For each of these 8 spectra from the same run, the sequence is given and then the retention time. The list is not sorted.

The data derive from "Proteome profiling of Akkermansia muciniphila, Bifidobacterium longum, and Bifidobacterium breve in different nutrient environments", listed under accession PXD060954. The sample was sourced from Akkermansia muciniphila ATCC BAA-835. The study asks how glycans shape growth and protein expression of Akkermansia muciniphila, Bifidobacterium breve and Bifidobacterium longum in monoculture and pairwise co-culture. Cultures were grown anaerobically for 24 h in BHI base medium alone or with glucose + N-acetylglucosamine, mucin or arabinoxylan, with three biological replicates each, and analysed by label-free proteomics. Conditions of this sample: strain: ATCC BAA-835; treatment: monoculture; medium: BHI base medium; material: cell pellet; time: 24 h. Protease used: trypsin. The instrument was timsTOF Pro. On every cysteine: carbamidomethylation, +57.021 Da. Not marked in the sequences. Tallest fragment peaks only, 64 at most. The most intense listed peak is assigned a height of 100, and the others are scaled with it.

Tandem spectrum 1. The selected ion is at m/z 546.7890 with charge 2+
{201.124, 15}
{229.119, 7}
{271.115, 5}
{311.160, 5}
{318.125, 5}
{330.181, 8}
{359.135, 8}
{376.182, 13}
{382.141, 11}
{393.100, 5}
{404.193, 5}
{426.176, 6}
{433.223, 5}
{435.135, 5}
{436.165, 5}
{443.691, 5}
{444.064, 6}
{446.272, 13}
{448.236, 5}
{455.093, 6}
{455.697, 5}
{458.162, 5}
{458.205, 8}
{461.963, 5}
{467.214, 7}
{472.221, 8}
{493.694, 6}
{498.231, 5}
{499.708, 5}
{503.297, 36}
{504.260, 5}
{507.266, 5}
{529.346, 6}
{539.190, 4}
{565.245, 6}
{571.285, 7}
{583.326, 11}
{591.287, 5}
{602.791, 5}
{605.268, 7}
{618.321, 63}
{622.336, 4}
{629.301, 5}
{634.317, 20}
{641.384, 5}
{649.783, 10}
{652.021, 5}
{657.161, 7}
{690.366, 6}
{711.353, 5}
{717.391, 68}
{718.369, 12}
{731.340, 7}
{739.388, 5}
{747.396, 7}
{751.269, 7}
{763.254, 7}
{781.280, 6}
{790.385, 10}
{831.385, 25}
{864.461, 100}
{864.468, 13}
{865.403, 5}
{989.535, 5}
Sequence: DIFVDGWLK (confidence 0.99)
Peak assignments: a2 201.124, b2 229.119, int. DGW 359.135, b3 376.182, y3 446.272, int. VDGW 458.205, int. DGWL 472.221, y4 503.297, y5 618.321, b6-H2O 629.301, y6 717.391, y7 864.461
Elution time: 23.0 minutes

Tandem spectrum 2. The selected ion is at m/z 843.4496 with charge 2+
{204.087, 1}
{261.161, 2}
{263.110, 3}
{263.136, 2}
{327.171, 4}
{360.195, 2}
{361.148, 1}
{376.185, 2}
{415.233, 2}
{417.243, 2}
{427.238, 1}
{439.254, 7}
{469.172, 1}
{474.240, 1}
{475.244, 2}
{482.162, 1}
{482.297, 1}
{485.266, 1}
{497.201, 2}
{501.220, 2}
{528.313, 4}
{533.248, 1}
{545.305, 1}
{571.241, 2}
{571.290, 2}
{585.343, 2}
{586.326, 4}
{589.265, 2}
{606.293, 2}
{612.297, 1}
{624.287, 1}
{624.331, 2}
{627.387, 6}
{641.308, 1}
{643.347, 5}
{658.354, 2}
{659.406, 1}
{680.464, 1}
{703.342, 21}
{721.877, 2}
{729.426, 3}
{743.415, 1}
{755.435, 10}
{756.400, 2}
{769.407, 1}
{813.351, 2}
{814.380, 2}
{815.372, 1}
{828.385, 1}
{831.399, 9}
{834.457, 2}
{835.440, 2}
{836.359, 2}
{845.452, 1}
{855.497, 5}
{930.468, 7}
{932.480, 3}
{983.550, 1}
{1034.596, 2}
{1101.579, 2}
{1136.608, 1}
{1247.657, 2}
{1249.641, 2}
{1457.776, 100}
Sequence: DIPIFGLVQPMVDGGK (confidence 0.99)
Peak assignments: int. IF 261.161, y4 376.185, int. PIFG 415.233, b4 439.254, y5 475.244, b5 586.326, y6-NH3 589.265, y6 606.293, y12++ 624.331, int. PIFGLV 627.387, b6 643.347, y7 703.342, y8-NH3 814.380, y8 831.399, prec-H2O++ 834.457, b8 855.497, y9 930.468, b9 983.550, y12 1247.657, y14 1457.776
Elution time: 27.1 minutes

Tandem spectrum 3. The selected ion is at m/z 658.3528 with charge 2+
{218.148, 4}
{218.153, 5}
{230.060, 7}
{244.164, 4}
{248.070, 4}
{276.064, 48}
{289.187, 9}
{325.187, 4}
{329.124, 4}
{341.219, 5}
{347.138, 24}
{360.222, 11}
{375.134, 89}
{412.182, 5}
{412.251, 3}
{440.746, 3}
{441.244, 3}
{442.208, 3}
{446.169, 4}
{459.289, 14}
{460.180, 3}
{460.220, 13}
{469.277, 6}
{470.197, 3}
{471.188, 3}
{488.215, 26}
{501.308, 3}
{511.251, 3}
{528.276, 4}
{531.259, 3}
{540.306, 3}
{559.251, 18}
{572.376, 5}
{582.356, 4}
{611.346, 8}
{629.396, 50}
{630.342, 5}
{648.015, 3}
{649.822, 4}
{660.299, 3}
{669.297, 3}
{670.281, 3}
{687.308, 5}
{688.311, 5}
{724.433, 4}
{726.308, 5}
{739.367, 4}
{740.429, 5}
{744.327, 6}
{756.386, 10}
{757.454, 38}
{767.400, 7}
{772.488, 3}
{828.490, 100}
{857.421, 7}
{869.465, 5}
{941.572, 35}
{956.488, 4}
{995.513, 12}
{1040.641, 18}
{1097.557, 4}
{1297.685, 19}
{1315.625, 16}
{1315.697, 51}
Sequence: CDVIAQGIVAAAK (confidence 0.99)
Peak assignments: y2 218.148, a2 248.070, b2 276.064, y3 289.187, int. GIVA 341.219, a3 347.138, y4 360.222, b3 375.134, int. VIAQ 412.251, y5 459.289, a4 460.220, b4 488.215, a5 531.259, b5 559.251, y6 572.376, y7 629.396, b6-H2O 669.297, b6-NH3 670.281, b6 687.308, y8-NH3 740.429, b7 744.327, y8 757.454, y9 828.490, b8 857.421, y10 941.572, b9 956.488, y11 1040.641, prec 1315.697
Elution time: 16.8 minutes

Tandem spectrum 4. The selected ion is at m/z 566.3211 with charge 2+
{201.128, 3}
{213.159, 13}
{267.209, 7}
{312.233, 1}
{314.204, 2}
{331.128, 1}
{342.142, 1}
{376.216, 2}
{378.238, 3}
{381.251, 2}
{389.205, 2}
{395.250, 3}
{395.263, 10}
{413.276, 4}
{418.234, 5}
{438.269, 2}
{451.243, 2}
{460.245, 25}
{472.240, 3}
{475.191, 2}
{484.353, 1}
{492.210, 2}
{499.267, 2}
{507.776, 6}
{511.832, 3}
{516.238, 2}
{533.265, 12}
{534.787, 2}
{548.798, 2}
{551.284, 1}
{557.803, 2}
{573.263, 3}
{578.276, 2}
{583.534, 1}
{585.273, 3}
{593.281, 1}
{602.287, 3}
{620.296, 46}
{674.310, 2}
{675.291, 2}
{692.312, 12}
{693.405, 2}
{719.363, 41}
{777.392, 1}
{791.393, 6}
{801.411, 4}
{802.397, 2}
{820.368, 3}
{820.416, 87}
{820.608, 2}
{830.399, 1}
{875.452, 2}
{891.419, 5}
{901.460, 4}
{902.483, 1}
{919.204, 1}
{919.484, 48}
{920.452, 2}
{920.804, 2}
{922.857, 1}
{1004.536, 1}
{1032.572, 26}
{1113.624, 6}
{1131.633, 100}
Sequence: VLVTVSDRDK (confidence 0.99)
Peak assignments: b2 213.159, b3 312.233, b4-H2O 395.263, b4 413.276, y3 418.234, y8-H2O++ 451.243, y8++ 460.245, y9-H2O++ 507.776, y4-NH3 516.238, y4 533.265, prec-NH3++ 557.803, y5-H2O 602.287, y5 620.296, y6 719.363, y7-H2O 802.397, y7 820.416, y8-H2O 901.460, y8 919.484, y9 1032.572, prec 1131.633
Elution time: 9.9 minutes

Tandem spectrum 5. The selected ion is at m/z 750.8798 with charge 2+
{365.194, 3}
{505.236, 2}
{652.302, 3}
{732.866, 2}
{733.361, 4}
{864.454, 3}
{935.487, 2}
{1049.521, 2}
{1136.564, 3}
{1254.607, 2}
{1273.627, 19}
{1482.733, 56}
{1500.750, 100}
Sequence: QVHSNAIVFGGTDR (confidence 0.99)
Peak assignments: b3 365.194, y5 505.236, y6 652.302, b7-NH3 733.361, y8 864.454, y9 935.487, y10 1049.521, y11 1136.564, y12 1273.627, prec 1500.750
Elution time: 12.7 minutes

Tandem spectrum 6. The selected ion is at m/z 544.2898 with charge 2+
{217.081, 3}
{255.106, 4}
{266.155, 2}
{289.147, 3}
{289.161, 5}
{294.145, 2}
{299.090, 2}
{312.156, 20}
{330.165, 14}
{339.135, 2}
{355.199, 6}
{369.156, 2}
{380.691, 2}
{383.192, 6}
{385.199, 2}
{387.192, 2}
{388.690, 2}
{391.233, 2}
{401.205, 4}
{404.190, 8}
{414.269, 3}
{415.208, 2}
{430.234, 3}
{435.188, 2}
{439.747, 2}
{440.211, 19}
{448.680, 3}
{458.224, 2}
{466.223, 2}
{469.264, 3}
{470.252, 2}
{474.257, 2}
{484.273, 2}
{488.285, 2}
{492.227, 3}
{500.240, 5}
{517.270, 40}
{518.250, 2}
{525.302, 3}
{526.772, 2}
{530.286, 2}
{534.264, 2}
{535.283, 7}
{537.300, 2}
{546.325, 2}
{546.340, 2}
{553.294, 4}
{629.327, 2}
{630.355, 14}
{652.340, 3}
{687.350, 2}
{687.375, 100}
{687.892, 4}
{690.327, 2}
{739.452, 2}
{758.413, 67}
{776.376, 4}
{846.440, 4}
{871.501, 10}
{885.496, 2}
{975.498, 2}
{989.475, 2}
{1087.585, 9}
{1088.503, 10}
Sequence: ESLAGILDNR (confidence 0.99)
Peak assignments: b2 217.081, y2 289.161, b3-H2O 312.156, b3 330.165, b4-H2O 383.192, b4 401.205, y3 404.190, b5-H2O 440.211, b5 458.224, y4-NH3 500.240, y4 517.270, prec-H2O++ 535.283, b6-H2O 553.294, y5 630.355, y6 687.375, y7 758.413, y8 871.501
Elution time: 17.8 minutes

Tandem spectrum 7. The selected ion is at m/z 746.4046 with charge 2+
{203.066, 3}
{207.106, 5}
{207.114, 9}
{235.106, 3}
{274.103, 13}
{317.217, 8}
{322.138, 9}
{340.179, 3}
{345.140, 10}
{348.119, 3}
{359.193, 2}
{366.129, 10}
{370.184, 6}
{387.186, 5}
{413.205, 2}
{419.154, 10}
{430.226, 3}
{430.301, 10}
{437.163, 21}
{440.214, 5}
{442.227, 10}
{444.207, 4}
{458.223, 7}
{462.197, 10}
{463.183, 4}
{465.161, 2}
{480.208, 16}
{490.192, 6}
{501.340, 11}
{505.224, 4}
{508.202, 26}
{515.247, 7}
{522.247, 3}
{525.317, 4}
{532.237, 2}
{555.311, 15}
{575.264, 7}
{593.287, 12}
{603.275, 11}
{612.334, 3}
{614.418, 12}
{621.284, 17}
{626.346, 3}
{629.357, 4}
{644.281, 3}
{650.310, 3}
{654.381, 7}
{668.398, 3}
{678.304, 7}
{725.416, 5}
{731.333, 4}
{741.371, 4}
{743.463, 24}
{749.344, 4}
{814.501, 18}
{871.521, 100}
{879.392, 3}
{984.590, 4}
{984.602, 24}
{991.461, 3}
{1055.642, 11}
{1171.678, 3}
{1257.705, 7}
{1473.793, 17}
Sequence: AYSDALGAELAIVAK (confidence 0.99)
Peak assignments: int. SD 203.066, a2 207.114, b2 235.106, int. SDA 274.103, y3 317.217, b3 322.138, int. YSD-H2O 348.119, int. YSD 366.129, int. SDAL 387.186, b4-H2O 419.154, y4 430.301, b4 437.163, a5 480.208, b5-H2O 490.192, y5 501.340, b5 508.202, a6 593.287, b6-H2O 603.275, y6 614.418, b6 621.284, y13++ 629.357, a7 650.310, b7 678.304, b8-H2O 731.333, y7 743.463, b8 749.344, y8 814.501, y9 871.521, y10 984.602, b10 991.461, y11 1055.642, y13 1257.705
Elution time: 21.3 minutes

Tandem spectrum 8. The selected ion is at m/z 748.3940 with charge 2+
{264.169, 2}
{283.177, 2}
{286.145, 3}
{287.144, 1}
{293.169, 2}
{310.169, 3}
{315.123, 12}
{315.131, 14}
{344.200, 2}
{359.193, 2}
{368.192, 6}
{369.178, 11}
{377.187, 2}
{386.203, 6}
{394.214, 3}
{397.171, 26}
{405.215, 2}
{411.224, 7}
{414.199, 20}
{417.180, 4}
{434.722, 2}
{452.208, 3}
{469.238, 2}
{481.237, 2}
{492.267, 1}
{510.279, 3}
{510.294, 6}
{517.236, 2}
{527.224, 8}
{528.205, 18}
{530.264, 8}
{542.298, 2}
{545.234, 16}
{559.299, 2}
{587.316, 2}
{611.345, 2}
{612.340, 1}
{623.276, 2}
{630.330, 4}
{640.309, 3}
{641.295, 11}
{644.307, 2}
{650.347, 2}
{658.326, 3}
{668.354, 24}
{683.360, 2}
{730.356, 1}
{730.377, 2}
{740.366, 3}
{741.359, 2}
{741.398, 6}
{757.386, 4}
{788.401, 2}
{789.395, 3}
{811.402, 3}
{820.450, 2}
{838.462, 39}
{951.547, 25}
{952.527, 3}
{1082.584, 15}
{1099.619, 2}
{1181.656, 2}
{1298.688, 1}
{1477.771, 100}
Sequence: QADVMIVAGTVTYK (confidence 0.99)
Peak assignments: b3 315.131, int. VMI 344.200, int. GTVT 359.193, a4 386.203, b4-NH3 397.171, y3 411.224, b4 414.199, int. ADVM 417.180, y4 510.294, b5-H2O 527.224, b5-NH3 528.205, b5 545.234, y5 611.345, a6 630.330, b6-H2O 640.309, b6-NH3 641.295, y6-H2O 650.347, b6 658.326, y6 668.354, b7-NH3 740.366, b7 757.386, b8-NH3 811.402, y8-H2O 820.450, y8 838.462, y9 951.547, y10 1082.584, y11 1181.656
Elution time: 17.8 minutes